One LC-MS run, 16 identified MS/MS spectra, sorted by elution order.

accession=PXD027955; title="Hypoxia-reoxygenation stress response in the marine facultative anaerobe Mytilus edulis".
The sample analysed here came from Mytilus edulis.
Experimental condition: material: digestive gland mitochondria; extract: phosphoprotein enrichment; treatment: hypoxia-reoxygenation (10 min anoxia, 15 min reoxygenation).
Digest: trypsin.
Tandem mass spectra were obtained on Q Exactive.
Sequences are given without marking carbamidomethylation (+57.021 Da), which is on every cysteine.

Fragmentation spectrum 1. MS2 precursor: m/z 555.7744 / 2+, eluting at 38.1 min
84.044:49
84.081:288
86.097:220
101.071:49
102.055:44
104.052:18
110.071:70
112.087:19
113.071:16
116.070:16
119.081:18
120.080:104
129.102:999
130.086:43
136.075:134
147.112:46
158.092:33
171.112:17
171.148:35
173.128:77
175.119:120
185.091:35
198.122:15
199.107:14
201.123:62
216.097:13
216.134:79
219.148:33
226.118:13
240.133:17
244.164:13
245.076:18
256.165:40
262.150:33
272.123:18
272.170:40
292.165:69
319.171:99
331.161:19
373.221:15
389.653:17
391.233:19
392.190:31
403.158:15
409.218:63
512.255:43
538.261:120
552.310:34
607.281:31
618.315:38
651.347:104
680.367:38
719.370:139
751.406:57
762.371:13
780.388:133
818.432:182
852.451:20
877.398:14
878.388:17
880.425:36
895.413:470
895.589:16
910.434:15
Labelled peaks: immonium E-18 84.044 | immonium K-17 84.081 | immonium L/I 86.097 | immonium E 102.055 | immonium R-17 112.087 | immonium F 120.080 | y1-17 158.092 | y1 175.119 | b2-18 198.122 | b2-17 199.107 | b2 216.134 | y2 262.150 | b3 331.161 | y3-17 392.190 | y3 409.218 | y8^2+ 512.255 | y4 538.261 | y5 651.347 | y6-18 762.371 | y6 780.388 | y7-18 877.398 | y7-17 878.388 | y7 895.413
Candidate peptides:
#1 SKDEIEFSR | secure
Modifications: none | Matched intensity: 43% | Backbone bonds with an ion: 8 of 8 | Protein match: ECE (MEDL_6329, A0A8S3QAV0)

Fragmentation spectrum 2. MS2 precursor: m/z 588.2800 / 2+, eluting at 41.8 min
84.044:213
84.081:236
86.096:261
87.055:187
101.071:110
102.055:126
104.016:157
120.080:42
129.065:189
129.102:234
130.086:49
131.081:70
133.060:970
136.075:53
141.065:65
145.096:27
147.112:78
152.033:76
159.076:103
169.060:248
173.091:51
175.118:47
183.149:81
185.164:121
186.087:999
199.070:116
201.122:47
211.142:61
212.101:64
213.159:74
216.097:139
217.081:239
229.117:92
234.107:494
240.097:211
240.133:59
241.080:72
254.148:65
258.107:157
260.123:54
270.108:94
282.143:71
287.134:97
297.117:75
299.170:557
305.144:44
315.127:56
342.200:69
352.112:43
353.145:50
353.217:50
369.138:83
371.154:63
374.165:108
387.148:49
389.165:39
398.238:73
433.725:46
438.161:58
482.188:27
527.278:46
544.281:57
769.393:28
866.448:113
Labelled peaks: immonium E-18 84.044 | immonium L/I 86.096 | immonium N 87.055 | immonium Q 101.071 | immonium E 102.055 | internal-SA-28 131.081 | y1 133.060 | internal-SA-18 141.065 | internal-AT-28 145.096 | internal-SA 159.076 | b2-17 169.060 | internal-AT 173.091 | internal-LV-28 185.164 | b2 186.087 | internal-VE-28 201.122 | internal-LV 213.159 | y2-18 216.097 | y2-17 217.081 | internal-VE 229.117 | y2 234.107 | internal-EQ-18 240.097 | internal-EQ 258.107 | internal-SAT 260.123 | b3-17 282.143 | y3-18 287.134 | b3 299.170 | y3 305.144 | internal-LVE 342.200 | internal-EQE-18 369.138 | y4-18 374.165 | internal-EQE 387.148 | internal-ESAT 389.165 | b4 398.238 | b5 527.278
Candidate peptides:
#1 GQLVEQESATN | secure
Modifications: none | Matched intensity: 72% | Backbone bonds with an ion: 7 of 10 | Protein match: PrlC (MEDL_37954, A0A8S3SVN8)

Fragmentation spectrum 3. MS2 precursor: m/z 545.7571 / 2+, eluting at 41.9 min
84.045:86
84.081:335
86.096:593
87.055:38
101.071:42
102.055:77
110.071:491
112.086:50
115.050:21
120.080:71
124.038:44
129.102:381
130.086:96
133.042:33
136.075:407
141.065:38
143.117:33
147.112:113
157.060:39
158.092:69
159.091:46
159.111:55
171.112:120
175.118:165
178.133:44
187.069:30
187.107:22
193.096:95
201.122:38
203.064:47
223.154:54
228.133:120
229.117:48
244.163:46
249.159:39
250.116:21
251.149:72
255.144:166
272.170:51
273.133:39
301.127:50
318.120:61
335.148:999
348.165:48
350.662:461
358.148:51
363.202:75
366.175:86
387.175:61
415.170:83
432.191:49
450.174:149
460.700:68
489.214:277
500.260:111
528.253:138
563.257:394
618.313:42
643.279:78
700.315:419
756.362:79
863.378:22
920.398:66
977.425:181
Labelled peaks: immonium L/I 86.096 | internal-GG-28 87.055 | immonium H 110.071 | immonium R-17 112.086 | internal-GG 115.050 | immonium C(cam) 133.042 | immonium Y 136.075 | a2 143.117 | y1-17 158.092 | b2 171.112 | y1 175.118 | internal-LD-28 201.122 | internal-HL-28 223.154 | b3 228.133 | internal-LD 229.117 | internal-HL 251.149 | internal-YH-28 273.133 | internal-YH 301.127 | y2-17 318.120 | y2 335.148 | y5^2+ 350.662 | internal-GYH 358.148 | internal-HLD 366.175 | internal-GGYH 415.170 | y6^2+ 432.191 | y3 450.174 | y7^2+ 460.700 | y8^2+ 489.214 | a5 500.260 | b5 528.253 | y4 563.257 | y5 700.315 | b7 756.362 | y6 863.378 | y7 920.398 | y8 977.425
Candidate peptides:
#1 LGGYHLDCR | secure
Modifications: only the fixed ones | Matched intensity: 73% | Backbone bonds with an ion: 8 of 8 | Protein match: Guanylate cyclase (MEDL_20073, A0A8S3RGD5)

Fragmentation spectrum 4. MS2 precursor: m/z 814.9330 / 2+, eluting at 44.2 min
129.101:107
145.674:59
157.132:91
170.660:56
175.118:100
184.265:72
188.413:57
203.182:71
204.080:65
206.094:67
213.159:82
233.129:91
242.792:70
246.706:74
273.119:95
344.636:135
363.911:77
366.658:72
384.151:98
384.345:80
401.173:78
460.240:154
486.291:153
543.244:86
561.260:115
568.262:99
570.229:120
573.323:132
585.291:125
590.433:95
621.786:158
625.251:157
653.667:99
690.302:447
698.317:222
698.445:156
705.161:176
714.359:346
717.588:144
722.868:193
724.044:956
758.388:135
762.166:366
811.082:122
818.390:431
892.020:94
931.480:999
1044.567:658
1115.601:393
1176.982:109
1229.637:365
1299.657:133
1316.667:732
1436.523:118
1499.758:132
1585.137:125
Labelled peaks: a2 157.132 | y1 175.118 | internal-SNA 273.119 | internal-AQSN 401.173 | y4-18 543.244 | y4 561.260 | b6-17 568.262 | b6 585.291 | y5 690.302 | y12-17^2+ 714.359 | y12^2+ 722.868 | y13^2+ 758.388 | y6 818.390 | y7 931.480 | y8 1044.567 | y9 1115.601 | y10 1229.637 | y11-17 1299.657 | y11 1316.667
Candidate peptides:
#1 LAQSNAILKEEQER | secure
Modifications: none | Matched intensity: 52% | Backbone bonds with an ion: 11 of 13

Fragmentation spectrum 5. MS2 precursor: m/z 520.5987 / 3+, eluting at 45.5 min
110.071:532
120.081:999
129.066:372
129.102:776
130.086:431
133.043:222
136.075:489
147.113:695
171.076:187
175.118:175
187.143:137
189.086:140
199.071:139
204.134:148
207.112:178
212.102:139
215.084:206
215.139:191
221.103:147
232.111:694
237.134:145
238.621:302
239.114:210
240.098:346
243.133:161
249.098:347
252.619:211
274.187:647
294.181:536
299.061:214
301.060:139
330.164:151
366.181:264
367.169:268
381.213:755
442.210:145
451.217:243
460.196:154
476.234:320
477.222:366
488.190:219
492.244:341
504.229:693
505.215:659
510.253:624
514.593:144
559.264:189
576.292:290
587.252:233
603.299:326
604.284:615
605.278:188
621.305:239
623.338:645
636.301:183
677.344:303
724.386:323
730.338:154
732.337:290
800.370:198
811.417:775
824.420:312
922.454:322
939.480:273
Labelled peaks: immonium H 110.071 | immonium F 120.081 | y1-18 129.102 | y1-17 130.086 | y1 147.113 | internal-ST-18 171.076 | internal-TL-28 187.143 | internal-ST 189.086 | internal-TL 215.139 | internal-HV 237.134 | b2-18 239.114 | b2-17 240.098 | internal-LE 243.133 | b4-18^2+ 252.619 | y2 294.181 | internal-LES 330.164 | b6-18^2+ 366.181 | b3-18 367.169 | y3 381.213 | y4-18 492.244 | b4-18 504.229 | b4-17 505.215 | y4 510.253 | precursor-18^3+ 514.593 | b5-18 603.299 | b5-17 604.284 | b5 621.305 | y5 623.338 | y6 724.386 | b6-17 732.337 | y7 811.417 | y8-17 922.454 | y8 939.480
Candidate peptides:
#1 QQQHVQSTLESFK | secure
Modifications: none | Matched intensity: 62% | Backbone bonds with an ion: 8 of 12 | Protein match: SH3 domain-binding glutamic acid-rich protein (MEDL_37818, A0A8S3SSU4)

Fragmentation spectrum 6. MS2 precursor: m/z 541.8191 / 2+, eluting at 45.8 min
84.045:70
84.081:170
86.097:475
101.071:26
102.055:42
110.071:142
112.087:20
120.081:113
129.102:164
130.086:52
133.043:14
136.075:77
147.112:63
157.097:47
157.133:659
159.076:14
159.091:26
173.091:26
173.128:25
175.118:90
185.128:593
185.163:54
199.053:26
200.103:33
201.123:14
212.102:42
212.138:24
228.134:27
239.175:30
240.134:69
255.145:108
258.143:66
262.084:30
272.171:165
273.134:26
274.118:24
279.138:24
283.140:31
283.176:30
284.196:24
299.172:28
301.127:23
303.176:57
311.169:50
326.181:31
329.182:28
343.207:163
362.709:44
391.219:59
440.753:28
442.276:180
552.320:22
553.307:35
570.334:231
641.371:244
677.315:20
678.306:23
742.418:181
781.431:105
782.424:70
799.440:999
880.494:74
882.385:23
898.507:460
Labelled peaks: immonium Q-17 84.045 | immonium L/I 86.097 | immonium Q 101.071 | immonium R-17 112.087 | internal-VG-28 129.102 | internal-VG 157.097 | a2 157.133 | internal-GT 159.076 | internal-TA 173.091 | y1 175.118 | b2 185.128 | internal-AQ 200.103 | internal-QV 228.134 | internal-VGT-18 240.134 | y2-17 255.145 | internal-VGT 258.143 | y2 272.171 | b3 284.196 | internal-AQV 299.172 | y3-17 326.181 | internal-VGTA 329.182 | y3 343.207 | y7-18^2+ 362.709 | y8-18^2+ 391.219 | y9-18^2+ 440.753 | y4 442.276 | y5-17 553.307 | y5 570.334 | y7 742.418 | y8-18 781.431 | y8 799.440 | y9-18 880.494 | y9 898.507
Candidate peptides:
#1 ALVGTAQVAPR | secure
Modifications: none | Matched intensity: 77% | Backbone bonds with an ion: 8 of 10 | Protein match: MMEL1 (MEDL_17309, A0A8S3R7I6)

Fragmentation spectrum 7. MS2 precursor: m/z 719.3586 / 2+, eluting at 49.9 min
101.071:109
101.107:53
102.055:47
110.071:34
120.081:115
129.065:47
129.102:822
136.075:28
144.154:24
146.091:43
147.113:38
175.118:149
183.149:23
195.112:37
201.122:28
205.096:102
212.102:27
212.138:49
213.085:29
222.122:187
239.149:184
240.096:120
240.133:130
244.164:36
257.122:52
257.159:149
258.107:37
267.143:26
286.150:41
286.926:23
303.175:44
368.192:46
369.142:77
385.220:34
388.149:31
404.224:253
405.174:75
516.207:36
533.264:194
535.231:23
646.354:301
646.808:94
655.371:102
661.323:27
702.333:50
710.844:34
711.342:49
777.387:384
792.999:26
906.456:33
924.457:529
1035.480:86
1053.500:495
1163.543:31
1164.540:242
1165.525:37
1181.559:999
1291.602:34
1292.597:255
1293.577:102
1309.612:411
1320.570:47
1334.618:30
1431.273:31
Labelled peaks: immonium Q 101.071 | a1 101.107 | immonium E 102.055 | immonium F 120.081 | y1 175.118 | b2-18 239.149 | internal-QE-18 240.096 | b2-17 240.133 | internal-QQ 257.122 | b2 257.159 | internal-QE 258.107 | y2-17 286.150 | y2 303.175 | b3-17 368.192 | b3 385.220 | y3 404.224 | internal-QEF 405.174 | y4 533.264 | y5 646.354 | y10-17^2+ 646.808 | b5 661.323 | precursor-17^2+ 710.844 | precursor-17^2+ isotope 711.342 | y6 777.387 | y7-18 906.456 | y7 924.457 | y8-18 1035.480 | y8 1053.500 | y9-18 1163.543 | y9-17 1164.540 | y9 1181.559 | y10-18 1291.602 | y10-17 1292.597 | y10 1309.612
Candidate peptides:
#1 KQQEFMLETQR | secure
Modifications: none | Matched intensity: 73% | Backbone bonds with an ion: 10 of 10 | Protein match: Plasminogen receptor (KT) (MEDL_8679, A0A8S3QFW2)

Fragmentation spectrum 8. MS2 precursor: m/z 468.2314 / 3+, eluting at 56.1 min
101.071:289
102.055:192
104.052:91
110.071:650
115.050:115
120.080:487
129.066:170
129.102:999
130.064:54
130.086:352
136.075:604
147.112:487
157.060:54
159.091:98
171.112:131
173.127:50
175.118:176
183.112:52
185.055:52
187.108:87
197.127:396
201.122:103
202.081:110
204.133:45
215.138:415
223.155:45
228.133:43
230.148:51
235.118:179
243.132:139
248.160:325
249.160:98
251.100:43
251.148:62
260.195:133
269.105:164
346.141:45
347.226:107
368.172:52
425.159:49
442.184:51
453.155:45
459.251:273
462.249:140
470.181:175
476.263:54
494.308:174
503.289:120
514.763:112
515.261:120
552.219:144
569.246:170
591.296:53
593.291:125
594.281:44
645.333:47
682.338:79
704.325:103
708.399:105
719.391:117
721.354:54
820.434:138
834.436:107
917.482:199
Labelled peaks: immonium Q 101.071 | immonium M 104.052 | immonium H 110.071 | y1-18 129.102 | y1-17 130.086 | y1 147.112 | b2-17 185.055 | b2 202.081 | y2-18 230.148 | y2 248.160 | internal-MDV 346.141 | y3 347.226 | internal-MHV 368.172 | a4 442.184 | b4-17 453.155 | y4 462.249 | b4 470.181 | b5-17 552.219 | b5 569.246 | y5 593.291 | b6 682.338 | y6-17 704.325 | y6 721.354 | y7 834.436
Candidate peptides:
#1 SNMHVIQMDVTK | secure
Modifications: none | Matched intensity: 46% | Backbone bonds with an ion: 9 of 11 | Protein match: E1.1.1.30 (MEDL_3187, A0A8S3PUW0)

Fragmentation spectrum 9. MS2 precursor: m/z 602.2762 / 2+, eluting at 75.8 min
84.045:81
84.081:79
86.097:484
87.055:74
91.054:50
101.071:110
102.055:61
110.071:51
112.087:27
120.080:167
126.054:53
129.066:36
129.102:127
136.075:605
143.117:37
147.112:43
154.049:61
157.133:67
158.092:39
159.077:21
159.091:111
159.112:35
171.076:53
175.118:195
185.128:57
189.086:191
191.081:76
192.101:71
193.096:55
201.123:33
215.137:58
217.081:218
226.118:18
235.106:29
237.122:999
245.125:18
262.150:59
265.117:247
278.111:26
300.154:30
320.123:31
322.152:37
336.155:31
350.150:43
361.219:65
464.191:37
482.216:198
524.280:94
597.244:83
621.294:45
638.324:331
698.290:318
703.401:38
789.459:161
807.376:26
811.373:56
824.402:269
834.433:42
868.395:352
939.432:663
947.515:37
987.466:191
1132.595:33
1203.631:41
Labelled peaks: immonium L/I 86.097 | internal-AG-28 101.071 | immonium R-17 112.087 | immonium F 120.080 | internal-AG 129.066 | immonium Y 136.075 | y1-17 158.092 | y1 175.118 | internal-IT 215.137 | internal-YA 235.106 | a2 237.122 | b2 265.117 | b3 336.155 | y3 482.216 | y4 597.244 | y5 698.290 | y6 811.373 | y7 868.395 | y8 939.432
Candidate peptides:
#1 TYAGITDCFR | secure
Modifications: only the fixed ones | Matched intensity: 58% | Backbone bonds with an ion: 7 of 9 | Protein match: SLC25A18_22 (MEDL_10367, A0A8S3QK93)
Probably co-isolated: SEYWNYVSR (2+), giving b2 217.081 | y2 262.150 | y3 361.219 | y4 524.280 | y5 638.324 | y6 824.402 | y7 987.466

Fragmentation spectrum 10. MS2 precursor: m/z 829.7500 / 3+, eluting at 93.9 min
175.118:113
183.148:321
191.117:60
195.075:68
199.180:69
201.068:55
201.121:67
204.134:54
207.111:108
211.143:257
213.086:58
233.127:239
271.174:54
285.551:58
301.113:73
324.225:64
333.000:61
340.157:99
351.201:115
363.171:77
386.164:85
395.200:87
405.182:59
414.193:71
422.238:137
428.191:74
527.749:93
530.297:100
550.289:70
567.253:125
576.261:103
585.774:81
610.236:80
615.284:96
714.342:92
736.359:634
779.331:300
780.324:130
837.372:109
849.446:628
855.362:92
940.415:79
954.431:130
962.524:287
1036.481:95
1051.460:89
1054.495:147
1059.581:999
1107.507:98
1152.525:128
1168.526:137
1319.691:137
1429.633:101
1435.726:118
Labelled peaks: internal-PI-28 183.148 | b2-17 195.075 | y2 204.134 | internal-PI 211.143 | internal-DP 213.086 | internal-PII 324.225 | b3 340.157 | y3 351.201 | internal-GEQA 386.164 | y4 422.238 | b7^2+ 428.191 | y10^2+ 530.297 | y5 550.289 | b10-17^2+ 576.261 | y7 736.359 | b7-18 837.372 | y8 849.446 | b7 855.362 | b8 954.431 | y9 962.524 | b9-17 1036.481 | y10 1059.581 | b10 1168.526 | y12 1319.691
Candidate peptides:
#1 NPQYQSHVVDPYPIIGEQAFGK | secure
Modifications: none | Matched intensity: 62% | Backbone bonds with an ion: 12 of 21 | Protein match: SLC32A (MEDL_32647, A0A8S3SLH5)

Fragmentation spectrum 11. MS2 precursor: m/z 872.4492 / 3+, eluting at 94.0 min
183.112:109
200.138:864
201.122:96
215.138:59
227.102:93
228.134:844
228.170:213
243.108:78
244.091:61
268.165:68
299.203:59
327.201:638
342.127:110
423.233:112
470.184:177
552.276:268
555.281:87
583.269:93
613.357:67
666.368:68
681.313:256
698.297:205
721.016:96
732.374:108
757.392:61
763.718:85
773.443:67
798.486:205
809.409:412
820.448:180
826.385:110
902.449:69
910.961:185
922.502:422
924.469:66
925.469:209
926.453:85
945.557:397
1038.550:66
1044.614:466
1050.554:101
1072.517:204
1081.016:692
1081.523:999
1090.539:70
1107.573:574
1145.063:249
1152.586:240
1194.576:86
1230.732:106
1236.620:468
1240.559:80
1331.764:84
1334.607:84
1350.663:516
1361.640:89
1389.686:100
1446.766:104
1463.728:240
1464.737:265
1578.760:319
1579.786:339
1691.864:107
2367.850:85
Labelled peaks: a2 200.138 | internal-PE 227.102 | b2 228.134 | internal-VK 228.170 | internal-DQ 244.091 | b5-17^2+ 268.165 | a3 299.203 | b3 327.201 | internal-PED 342.127 | y3 423.233 | internal-PEDQ 470.184 | y4 552.276 | internal-PEDQL 583.269 | y5 681.313 | internal-PEDQLD 698.297 | y12^2+ 732.374 | y19^3+ 763.718 | y6 809.409 | y7 922.502 | b8 924.469 | y8 1050.554 | y18-17^2+ 1072.517 | y18^2+ 1081.016 | y18^2+ isotope 1081.523 | y9-17 1090.539 | y9 1107.573 | y19^2+ 1145.063 | b10 1152.586 | y10 1236.620 | y11 1350.663 | y12 1463.728 | y12 isotope 1464.737 | y13 1578.760 | y14 1691.864
Candidate peptides:
#1 NLVKPEDQLDLNEGQLKEEFTR | secure
Modifications: none | Matched intensity: 72% | Backbone bonds with an ion: 15 of 21 | Protein match: DNAI1 (MEDL_55957, A0A8S3UJ48)

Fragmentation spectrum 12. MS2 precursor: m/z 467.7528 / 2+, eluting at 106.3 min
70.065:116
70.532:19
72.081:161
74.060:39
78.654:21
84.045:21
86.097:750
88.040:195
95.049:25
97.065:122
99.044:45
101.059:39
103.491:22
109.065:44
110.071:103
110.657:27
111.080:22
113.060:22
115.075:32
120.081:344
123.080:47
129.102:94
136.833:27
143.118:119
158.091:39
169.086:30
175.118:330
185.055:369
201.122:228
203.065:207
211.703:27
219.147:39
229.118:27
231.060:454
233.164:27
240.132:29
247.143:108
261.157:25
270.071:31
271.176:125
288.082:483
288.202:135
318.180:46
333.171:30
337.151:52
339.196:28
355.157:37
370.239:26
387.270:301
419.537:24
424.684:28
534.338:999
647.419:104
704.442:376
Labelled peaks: immonium V 72.081 | immonium L/I 86.097 | a1 88.040 | immonium F 120.081 | y1-17 158.091 | y1 175.118 | a2 203.065 | internal-FV-28 219.147 | b2 231.060 | internal-LF-28 233.164 | internal-FV 247.143 | internal-LF 261.157 | b3-18 270.071 | y2-17 271.176 | b3 288.082 | y2 288.202 | internal-GLF 318.180 | y3-17 370.239 | y3 387.270 | y4 534.338 | y5 647.419 | y6 704.442
Candidate peptides:
#1 DDGLFVLR | secure
Modifications: none | Matched intensity: 73% | Backbone bonds with an ion: 6 of 7 | Protein match: Innexin (inx, A0A8S3PTP2)

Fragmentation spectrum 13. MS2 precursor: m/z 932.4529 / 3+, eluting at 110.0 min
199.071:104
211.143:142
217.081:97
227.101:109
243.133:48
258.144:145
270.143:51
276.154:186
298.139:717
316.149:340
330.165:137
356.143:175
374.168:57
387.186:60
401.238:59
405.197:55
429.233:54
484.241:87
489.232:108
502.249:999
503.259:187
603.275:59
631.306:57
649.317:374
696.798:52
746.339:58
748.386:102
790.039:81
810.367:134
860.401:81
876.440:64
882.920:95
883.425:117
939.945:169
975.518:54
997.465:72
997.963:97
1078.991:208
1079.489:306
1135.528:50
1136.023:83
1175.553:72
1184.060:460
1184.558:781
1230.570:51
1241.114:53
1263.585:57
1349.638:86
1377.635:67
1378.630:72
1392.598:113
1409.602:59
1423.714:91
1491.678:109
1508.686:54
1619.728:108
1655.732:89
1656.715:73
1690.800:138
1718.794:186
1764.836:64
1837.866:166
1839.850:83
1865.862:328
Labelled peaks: internal-SE-18 199.071 | internal-LP 211.143 | internal-SE 217.081 | internal-PE 227.101 | internal-EL 243.133 | y2-18 258.144 | y2 276.154 | b3-18 298.139 | b3 316.149 | internal-SEL 330.165 | internal-PEE 356.143 | internal-FPE 374.168 | y3-18 387.186 | a4 401.238 | y3 405.197 | b4 429.233 | y4-18 484.241 | internal-PIYD 489.232 | y4 502.249 | internal-PIYDN 603.275 | y5-18 631.306 | y5 649.317 | y6 748.386 | y7 876.440 | y14^2+ 882.920 | y14^2+ isotope 883.425 | y15^2+ 939.945 | y8 975.518 | y16^2+ 997.465 | y16^2+ isotope 997.963 | y17^2+ 1078.991 | y17^2+ isotope 1079.489 | y18^2+ 1135.528 | y18^2+ isotope 1136.023 | y19-17^2+ 1175.553 | y19^2+ 1184.060 | y19^2+ isotope 1184.558 | y11 1423.714 | y14 1764.836
Candidate peptides:
#1 VSELPIYDNPEDRYEVQVFPEEK | secure
Modifications: none | Matched intensity: 74% | Backbone bonds with an ion: 15 of 22 | Protein match: MICOS complex subunit (MEDL_54355, A0A8S3UHE8)

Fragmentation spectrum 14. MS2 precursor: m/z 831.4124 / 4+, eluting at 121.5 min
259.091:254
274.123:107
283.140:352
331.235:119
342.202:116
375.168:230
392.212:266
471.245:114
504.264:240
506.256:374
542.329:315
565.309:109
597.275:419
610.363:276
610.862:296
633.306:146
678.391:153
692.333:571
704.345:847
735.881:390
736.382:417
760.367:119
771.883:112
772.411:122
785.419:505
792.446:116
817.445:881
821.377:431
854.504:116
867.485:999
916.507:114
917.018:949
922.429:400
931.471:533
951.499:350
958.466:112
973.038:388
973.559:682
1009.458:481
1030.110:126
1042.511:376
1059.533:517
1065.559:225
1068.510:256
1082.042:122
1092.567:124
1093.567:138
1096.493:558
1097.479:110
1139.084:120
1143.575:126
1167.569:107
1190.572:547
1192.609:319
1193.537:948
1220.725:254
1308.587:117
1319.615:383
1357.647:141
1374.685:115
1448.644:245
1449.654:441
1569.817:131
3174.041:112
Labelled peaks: b3 283.140 | y4 392.212 | y5 506.256 | y11^2+ 597.275 | y6 692.333 | b7 760.367 | b14^2+ 771.883 | y7 821.377 | y8 922.429 | y9 1009.458 | b19^2+ 1065.559 | y10 1096.493 | b22-17^2+ 1192.609 | y11 1193.537 | y12 1308.587
Candidate peptides:
#1 NAPFSSRPIKDDVDLVLFDPSSTEWNSGTK | probable
Modifications: none | Matched intensity: 28% | Backbone bonds with an ion: 12 of 29 | Protein match: PLXNA (MEDL_1020, A0A8S3PQ76)

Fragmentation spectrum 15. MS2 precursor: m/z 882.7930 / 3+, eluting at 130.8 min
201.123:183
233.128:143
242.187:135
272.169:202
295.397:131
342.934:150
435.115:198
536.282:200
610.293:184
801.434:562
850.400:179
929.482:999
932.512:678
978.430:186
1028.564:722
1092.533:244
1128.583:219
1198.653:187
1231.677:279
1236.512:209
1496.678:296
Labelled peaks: y2 272.169 | b11^2+ 610.293 | y7 801.434 | y8 929.482 | b8 978.430 | y9 1028.564 | y11 1198.653
Candidate peptides:
#1 DDYELKDVIGAGATAVVQGAICKPR | probable
Modifications: only the fixed ones | Matched intensity: 48% | Backbone bonds with an ion: 7 of 24 | Protein match: non-specific serine/threonine protein kinase (MEDL_63647, A0A8S3V6C4)

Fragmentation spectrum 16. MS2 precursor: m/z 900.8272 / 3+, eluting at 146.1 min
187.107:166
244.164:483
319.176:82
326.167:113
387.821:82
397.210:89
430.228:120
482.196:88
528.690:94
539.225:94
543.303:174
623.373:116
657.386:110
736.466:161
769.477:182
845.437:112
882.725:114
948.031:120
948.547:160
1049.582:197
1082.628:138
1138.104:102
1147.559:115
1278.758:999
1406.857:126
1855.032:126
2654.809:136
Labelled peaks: b2 187.107 | y2 244.164 | internal-PVE 326.167 | y4 430.228 | internal-PVEAIL 623.373 | y7 769.477 | y10 1082.628 | y12 1278.758 | y13 1406.857
Candidate peptides:
#1 VSVGNFSDNLNFKPVEAILLIGEPK | probable
Modifications: none | Matched intensity: 53% | Backbone bonds with an ion: 7 of 24 | Protein match: Haloacid dehalogenase-like hydrolase domain-containing 5 (MEDL_65606, A0A8S3VKH6)